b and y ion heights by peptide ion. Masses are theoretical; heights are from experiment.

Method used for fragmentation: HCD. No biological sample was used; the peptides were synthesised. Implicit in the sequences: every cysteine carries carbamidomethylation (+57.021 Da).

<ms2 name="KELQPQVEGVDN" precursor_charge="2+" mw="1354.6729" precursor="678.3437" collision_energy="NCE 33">
<mz_values>133.061 248.088 258.145 347.156 362.703 371.229 404.178 412.237 476.759 499.287 505.269 533.220 554.803 596.340 632.289 724.399 760.347 823.467 857.400 952.510 1009.531 1108.600 1223.627 1227.585</mz_values>
<intensity_values>0.649 1.000 0.112 0.046 0.056 0.097 0.061 0.026 0.012 0.318 0.033 0.086 0.008 0.026 0.046 0.128 0.005 0.153 0.156 0.104 0.170 0.108 0.044 0.005</intensity_values>
<ion>"y1" "y2" "b2" "y3" "b6(2+)" "b3" "y4" "b7(2+)" "b8(2+)" "b4" "b9(2+)" "y5" "b10(2+)" "b5" "y6" "b6" "y7" "b7" "y8" "b8" "b9" "b10" "b11" "y11"</ion>
</ms2>

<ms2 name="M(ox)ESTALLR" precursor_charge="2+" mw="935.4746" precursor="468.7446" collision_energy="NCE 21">
<mz_values>175.119 277.085 287.190 288.203 330.706 364.117 401.287 465.165 472.324 536.202 573.372 649.286 660.404 762.370 789.446</mz_values>
<intensity_values>0.152 0.630 0.005 0.250 0.015 0.166 0.193 0.033 0.253 0.028 0.365 0.030 1.000 0.019 0.131</intensity_values>
<ion>"y1" "b2" "y5(2+)" "y2" "y6(2+)" "b3" "y3" "b4" "y4" "b5" "y5" "b6" "y6" "b7" "y7"</ion>
</ms2>

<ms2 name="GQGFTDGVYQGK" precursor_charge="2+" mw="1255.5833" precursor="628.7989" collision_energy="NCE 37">
<mz_values>147.113 186.087 204.134 243.109 332.193 491.225 495.256 594.325 651.346 766.373 867.421 1014.489 1071.510</mz_values>
<intensity_values>0.256 1.000 0.663 0.521 0.466 0.032 0.955 0.087 0.488 0.324 0.444 0.089 0.246</intensity_values>
<ion>"y1" "b2" "y2" "b3" "y3" "b5" "y4" "y5" "y6" "y7" "y8" "y9" "y10"</ion>
</ms2>

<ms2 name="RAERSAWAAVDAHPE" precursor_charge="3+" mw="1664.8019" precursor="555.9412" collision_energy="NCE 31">
<mz_values>148.060 245.113 257.148 300.664 336.183 357.188 382.172 429.222 453.209 464.741 500.260 549.794 568.236 607.307 642.826 655.318 667.305 711.355 809.379 1213.607 1284.644</mz_values>
<intensity_values>0.075 1.000 0.008 0.007 0.007 0.013 0.017 0.005 0.090 0.009 0.020 0.023 0.008 0.772 0.454 0.007 0.010 0.911 0.011 0.004 0.022</intensity_values>
<ion>"y1" "y2" "b4(2+)" "b5(2+)" "b6(2+)" "b3" "y3" "b7(2+)" "y4" "b8(2+)" "b9(2+)" "b10(2+)" "y5" "b11(2+)" "b12(2+)" "y12(2+)" "y6" "b13(2+)" "y8" "b11" "b12"</ion>
</ms2>

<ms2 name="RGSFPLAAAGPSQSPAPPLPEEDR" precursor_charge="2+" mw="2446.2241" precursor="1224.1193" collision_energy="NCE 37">
<mz_values>175.119 290.146 301.162 419.188 448.230 548.231 556.796 645.284 664.341 729.404 758.368 800.441 855.421 871.478 928.500 952.473 1023.511 1112.585 1120.563 1207.595 1240.643 1327.675 1424.728 1495.765 1519.739 1576.760 1647.797 1718.834 1789.871 1802.955 1902.956</mz_values>
<intensity_values>1.000 0.367 0.057 0.215 0.125 0.016 0.014 0.342 0.063 0.078 0.039 0.064 0.075 0.099 0.105 0.353 0.026 0.036 0.177 0.129 0.042 0.098 0.015 0.141 0.050 0.073 0.045 0.044 0.035 0.044 0.017</intensity_values>
<ion>"y1" "y2" "b3" "y3" "b4" "y4" "b12(2+)" "y5" "b14(2+)" "b7" "y6" "b8" "y7" "b9" "b10" "y8" "y9" "b12" "y10" "y11" "b13" "b14" "b15" "b16" "y14" "y15" "y16" "y17" "y18" "b19" "y19"</ion>
</ms2>

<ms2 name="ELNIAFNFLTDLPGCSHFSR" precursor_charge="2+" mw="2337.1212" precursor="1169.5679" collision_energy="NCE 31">
<mz_values>175.119 243.134 357.177 409.219 470.261 541.298 546.278 633.310 688.366 793.341 850.362 947.415 949.478 1060.499 1175.526 1276.574 1389.658 1536.726 1650.769 1797.838 1868.875</mz_values>
<intensity_values>0.046 0.039 0.331 0.027 0.119 0.042 0.028 0.078 0.038 0.032 0.047 1.000 0.047 0.608 0.205 0.448 0.330 0.219 0.194 0.137 0.133</intensity_values>
<ion>"y1" "b2" "b3" "y3" "b4" "b5" "y4" "y5" "b6" "y6" "y7" "y8" "b8" "y9" "y10" "y11" "y12" "y13" "y14" "y15" "y16"</ion>
</ms2>

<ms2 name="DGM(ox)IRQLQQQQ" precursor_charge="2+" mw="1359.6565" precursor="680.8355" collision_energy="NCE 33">
<mz_values>147.076 173.056 275.135 320.091 359.171 403.194 415.713 433.175 479.742 531.252 543.772 589.276 607.801 644.336 717.335 772.395 830.419 928.496 958.477 1041.580 1086.536 1214.595</mz_values>
<intensity_values>1.000 0.033 0.265 0.449 0.073 0.094 0.072 0.027 0.134 0.031 0.104 0.198 0.044 0.007 0.218 0.004 0.451 0.099 0.593 0.045 0.271 0.081</intensity_values>
<ion>"y1" "b2" "y2" "b3" "b6(2+)" "y3" "b7(2+)" "b4" "b8(2+)" "y4" "b9(2+)" "b5" "b10(2+)" "y5" "b6" "y6" "b7" "y7" "b8" "y8" "b9" "b10"</ion>
</ms2>

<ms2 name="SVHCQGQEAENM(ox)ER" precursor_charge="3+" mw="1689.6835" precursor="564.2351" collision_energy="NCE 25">
<mz_values>175.119 187.108 283.124 304.162 306.632 324.167 335.142 347.645 383.163 399.172 447.685 451.197 463.693 484.197 499.211 511.714 540.225 565.240 604.254 612.256 620.754 669.277 684.269 694.272 694.282 752.799 765.320 797.336 894.362 926.378 997.416 1022.421 1126.458</mz_values>
<intensity_values>0.058 0.033 0.073 0.098 0.030 0.054 0.125 0.068 0.231 0.308 0.063 0.139 0.695 0.046 0.336 0.032 0.031 0.746 0.006 0.235 0.018 0.200 0.024 1.000 1.000 0.054 0.811 0.299 0.503 0.253 0.109 0.015 0.029</intensity_values>
<ion>"y1" "b2" "y4(2+)" "y2" "b5(2+)" "b3" "b6(2+)" "y5(2+)" "y6(2+)" "b7(2+)" "y7(2+)" "y3" "b8(2+)" "b4" "b9(2+)" "y8(2+)" "y9(2+)" "y4" "y10(2+)" "b5" "b11(2+)" "b6" "y11(2+)" "b12(2+)" "y5" "y12(2+)" "y6" "b7" "y7" "b8" "b9" "y8" "b10"</ion>
</ms2>

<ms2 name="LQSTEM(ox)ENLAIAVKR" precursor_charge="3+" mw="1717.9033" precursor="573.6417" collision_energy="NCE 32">
<mz_values>175.119 237.163 242.150 293.705 303.214 329.182 329.224 385.766 402.282 473.319 507.309 580.826 586.404 645.348 657.441 695.872 739.388 770.525 803.417 884.568 949.393 1013.610 1062.477 1133.514 1160.646 1289.688</mz_values>
<intensity_values>0.354 0.032 0.640 0.136 0.250 0.037 0.089 0.066 0.226 0.773 0.043 0.261 0.822 0.194 0.947 0.207 1.000 0.304 0.106 0.247 0.133 0.165 0.030 0.028 0.076 0.026</intensity_values>
<ion>"y1" "y4(2+)" "b2" "y5(2+)" "y2" "b3" "y6(2+)" "y7(2+)" "y3" "y4" "y9(2+)" "y10(2+)" "y5" "y11(2+)" "y6" "y12(2+)" "y13(2+)" "y7" "y14(2+)" "y8" "b8" "y9" "b9" "b10" "y10" "y11"</ion>
</ms2>

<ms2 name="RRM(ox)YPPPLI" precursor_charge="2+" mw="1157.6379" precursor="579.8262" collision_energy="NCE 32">
<mz_values>132.102 342.239 409.211 439.292 457.737 514.279 536.344 623.308 699.408</mz_values>
<intensity_values>0.203 0.209 0.492 0.948 0.376 0.431 1.000 0.243 0.164</intensity_values>
<ion>"y1" "y3" "b6(2+)" "y4" "b7(2+)" "b8(2+)" "y5" "b4" "y6"</ion>
</ms2>

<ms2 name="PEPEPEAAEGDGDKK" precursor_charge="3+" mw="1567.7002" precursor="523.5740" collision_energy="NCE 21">
<mz_values>147.113 224.132 227.103 275.208 310.156 374.677 410.196 445.714 453.198 558.762 619.305 671.810 679.293 736.331 748.347 750.330 819.384 821.368 890.421 1116.517</mz_values>
<intensity_values>0.015 0.011 0.382 0.067 0.020 0.020 0.043 0.042 0.052 0.045 0.058 1.000 0.048 0.036 0.043 0.056 0.030 0.033 0.014 0.016</intensity_values>
<ion>"y1" "y4(2+)" "b2" "y2" "y6(2+)" "y7(2+)" "y8(2+)" "y9(2+)" "b4" "y11(2+)" "y6" "y13(2+)" "b6" "y14(2+)" "y7" "b7" "y8" "b8" "y9" "y11"</ion>
</ms2>